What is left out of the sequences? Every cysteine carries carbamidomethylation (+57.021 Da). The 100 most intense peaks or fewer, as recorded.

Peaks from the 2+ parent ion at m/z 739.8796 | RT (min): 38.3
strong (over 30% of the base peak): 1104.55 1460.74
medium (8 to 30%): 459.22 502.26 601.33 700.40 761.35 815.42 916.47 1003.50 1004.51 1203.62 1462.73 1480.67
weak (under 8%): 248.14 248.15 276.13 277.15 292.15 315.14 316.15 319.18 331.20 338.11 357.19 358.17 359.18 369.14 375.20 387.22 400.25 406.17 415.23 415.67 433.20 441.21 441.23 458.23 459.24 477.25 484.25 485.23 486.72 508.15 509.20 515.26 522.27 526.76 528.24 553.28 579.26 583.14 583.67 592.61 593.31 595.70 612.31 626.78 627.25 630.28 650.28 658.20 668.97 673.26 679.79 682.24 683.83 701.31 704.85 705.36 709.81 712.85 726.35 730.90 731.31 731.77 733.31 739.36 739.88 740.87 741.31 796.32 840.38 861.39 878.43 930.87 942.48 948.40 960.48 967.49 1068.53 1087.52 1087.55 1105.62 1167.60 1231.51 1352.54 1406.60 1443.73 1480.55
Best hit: QFVTSTDVVSGNPK
Reliability: 0.99
Mods: none
Error: +2.3 ppm
Bonds covered: 9 of 13
Measured neutral mass: 1477.745 Da
Annotation:
- y11, 1104.55
- y8, 815.42
- y12, 1203.62
- y10, 1003.50
- b4-NH3, 459.22
- y5, 502.26
- y9, 916.47
- y6, 601.33
- y10 isotope, 1004.51
- b7-H2O, 761.35
- y7, 700.40
- b3, 375.20
- a2, 248.14
- b3-H2O, 357.19
- b3-NH3, 358.17
- b4-H2O, 458.23
- b2, 276.13
- y4, 415.23
- p^2+, 739.88
- y5-NH3, 485.23
- b3-NH3 isotope, 359.18
- b4-H2O isotope, 459.24
- b8-NH3, 861.39
- int. TDV, 316.15
- y12-H2O^2+, 593.31
- b8, 878.43
- y5-H2O, 484.25
- y11-NH3, 1087.52

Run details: The proteins were cleaved with trypsin. Acquired on timsTOF Pro.